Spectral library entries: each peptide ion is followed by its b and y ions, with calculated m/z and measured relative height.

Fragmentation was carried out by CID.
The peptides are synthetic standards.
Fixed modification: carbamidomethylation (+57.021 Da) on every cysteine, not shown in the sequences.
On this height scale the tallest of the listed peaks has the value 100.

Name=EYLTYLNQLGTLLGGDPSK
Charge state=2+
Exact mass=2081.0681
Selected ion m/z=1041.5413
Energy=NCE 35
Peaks
1751.885 : 10 <b16>, 1676.885 : 8 <y16>, 1636.858 : 2 <b15>
1579.837 : 3 <b14>, 1575.838 : 18 <y15>, 1522.815 : 12 <b13>
1412.774 : 35 <y14>, 1409.731 : 7 <b12>, 1299.690 : 62 <y13>
1296.647 : 4 <b11>, 1195.599 : 5 <b10>, 1185.647 : 20 <y12>
1138.578 : 21 <b9>, 1057.589 : 41 <y11>, 1025.494 : 14 <b8>
944.505 : 100 <y10>, 897.435 : 5 <b7>, 895.488 : 12 <y17(2+)>
887.483 : 27 <y9>, 838.946 : 10 <y16(2+)>, 788.422 : 4 <y15(2+)>
786.436 : 21 <y8>, 783.392 : 9 <b6>, 673.352 : 36 <y7>
670.308 : 6 <b5>, 560.267 : 48 <y6>, 507.245 : 3 <b4>
503.246 : 8 <y5>, 472.756 : 3 <y10(2+)>, 446.225 : 5 <y4>
406.197 : 3 <b3>, 331.198 : 20 <y3>

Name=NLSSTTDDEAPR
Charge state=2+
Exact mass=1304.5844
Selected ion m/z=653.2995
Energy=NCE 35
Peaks
1131.480 : 1 <b11>, 1078.465 : 100 <y10>, 1034.427 : 13 <b10>
991.433 : 40 <y9>, 963.390 : 7 <b9>, 904.401 : 21 <y8>
834.348 : 6 <b8>, 803.353 : 24 <y7>, 719.321 : 5 <b7>
702.305 : 16 <y6>, 604.294 : 4 <b6>, 596.278 : 7 <y11(2+)>
587.278 : 14 <y5>, 539.736 : 8 <y10(2+)>, 503.246 : 4 <b5>
472.251 : 7 <y4>, 452.704 : 1 <y8(2+)>, 402.198 : 3 <b4>
343.209 : 12 <y3>, 315.166 : 9 <b3>, 272.172 : 17 <y2>
228.134 : 24 <b2>

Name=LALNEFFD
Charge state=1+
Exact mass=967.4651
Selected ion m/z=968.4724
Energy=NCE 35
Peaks
855.388 : 28 <y7>, 835.435 : 100 <b7>, 784.351 : 48 <y6>
688.366 : 89 <b6>, 671.267 : 84 <y5>, 557.224 : 8 <y4>
541.298 : 22 <b5>, 428.182 : 14 <y3>, 412.255 : 5 <b4>

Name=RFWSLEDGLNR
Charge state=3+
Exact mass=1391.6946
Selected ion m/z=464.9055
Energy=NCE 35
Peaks
991.463 : 3 <b8>, 819.415 : 16 <b6>, 816.421 : 1 <y7>
703.337 : 47 <y6>, 690.372 : 70 <b5>, 618.804 : 4 <y10(2+)>
609.799 : 14 <b10(2+)>, 577.288 : 47 <b4>, 574.294 : 100 <y5>
552.777 : 44 <b9(2+)>, 545.270 : 10 <y9(2+)>, 496.235 : 37 <b8(2+)>
490.256 : 20 <b3>, 459.267 : 84 <y4>, 452.230 : 14 <y8(2+)>
410.211 : 76 <b6(2+)>, 408.714 : 18 <y7(2+)>, 402.246 : 37 <y3>
352.172 : 35 <y6(2+)>, 345.690 : 27 <b5(2+)>, 304.177 : 6 <b2>
289.162 : 58 <y2>, 287.651 : 47 <y5(2+)>, 245.632 : 5 <b3(2+)>
230.137 : 4 <y4(2+)>, 201.627 : 8 <y3(2+)>, 175.119 : 22 <y1>

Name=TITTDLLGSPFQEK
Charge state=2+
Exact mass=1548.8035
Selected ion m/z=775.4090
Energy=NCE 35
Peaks
1403.705 : 6 <b13>, 1335.679 : 7 <y12>, 1274.663 : 6 <b12>
1234.631 : 5 <y11>, 1146.604 : 6 <b11>, 1133.584 : 5 <y10>
1018.557 : 9 <y9>, 905.473 : 27 <y8>, 902.483 : 17 <b9>
815.451 : 13 <b8>, 792.389 : 100 <y7>, 758.429 : 33 <b7>
735.367 : 41 <y6>, 668.343 : 19 <y12(2+)>, 648.335 : 52 <y5>
645.345 : 12 <b6>, 617.819 : 1 <y11(2+)>, 551.282 : 2 <y4>
532.261 : 4 <b5>, 404.214 : 5 <y3>, 316.187 : 1 <b3>
276.155 : 2 <y2>

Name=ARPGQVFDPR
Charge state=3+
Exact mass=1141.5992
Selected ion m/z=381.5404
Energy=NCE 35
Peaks
633.336 : 9 <y5>, 609.347 : 13 <b6>, 536.288 : 4 <y9(2+)>
534.267 : 43 <y4>, 510.278 : 17 <b5>, 458.238 : 33 <y8(2+)>
436.225 : 100 <b8(2+)>, 387.199 : 5 <y3>, 317.171 : 9 <y5(2+)>
305.177 : 73 <b6(2+)>, 272.172 : 72 <y2>, 267.637 : 24 <y4(2+)>
255.643 : 19 <b5(2+)>, 228.146 : 8 <b2>, 175.119 : 4 <y1>

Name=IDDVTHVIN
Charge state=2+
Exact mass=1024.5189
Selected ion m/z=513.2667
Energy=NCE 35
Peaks
912.442 : 11 <y8>, 893.473 : 100 <b8>, 797.415 : 34 <y7>
780.389 : 28 <b7>, 682.388 : 6 <y6>, 681.320 : 5 <b6>
583.320 : 17 <y5>, 544.261 : 1 <b5>, 482.272 : 13 <y4>
456.725 : 11 <y8(2+)>, 447.240 : 28 <b8(2+)>, 443.214 : 5 <b4>
399.211 : 6 <y7(2+)>, 390.698 : 7 <b7(2+)>, 345.213 : 2 <y3>
344.145 : 8 <b3>, 341.164 : 2 <b6(2+)>, 246.145 : 5 <y2>
229.118 : 11 <b2>

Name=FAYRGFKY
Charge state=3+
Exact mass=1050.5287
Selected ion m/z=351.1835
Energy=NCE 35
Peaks
452.737 : 80 <y7(2+)>, 435.735 : 2 <b7(2+)>, 417.219 : 100 <y6(2+)>
371.687 : 2 <b6(2+)>, 335.687 : 3 <y5(2+)>, 269.642 : 2 <b4(2+)>
219.113 : 16 <b2>, 182.081 : 4 <y1>

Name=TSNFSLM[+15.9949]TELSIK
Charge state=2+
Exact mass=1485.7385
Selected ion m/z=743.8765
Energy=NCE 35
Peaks
1340.640 : 5 <b12>, 1298.666 : 6 <y11>, 1227.556 : 6 <b11>
1184.623 : 36 <y10>, 1140.524 : 14 <b10>, 1037.555 : 100 <y9>
1027.440 : 8 <b9>, 950.523 : 44 <y8>, 898.398 : 2 <b8>
837.439 : 44 <y7>, 797.350 : 8 <b7>, 693.353 : 5 <y12(2+)>
690.403 : 29 <y6>, 650.314 : 22 <b6>, 649.837 : 35 <y11(2+)>
592.815 : 8 <y10(2+)>, 589.356 : 10 <y5>, 537.230 : 10 <b5>
519.281 : 7 <y9(2+)>, 460.313 : 19 <y4>, 450.198 : 21 <b4>
419.223 : 1 <y7(2+)>, 347.229 : 25 <y3>, 303.130 : 10 <b3>
260.197 : 5 <y2>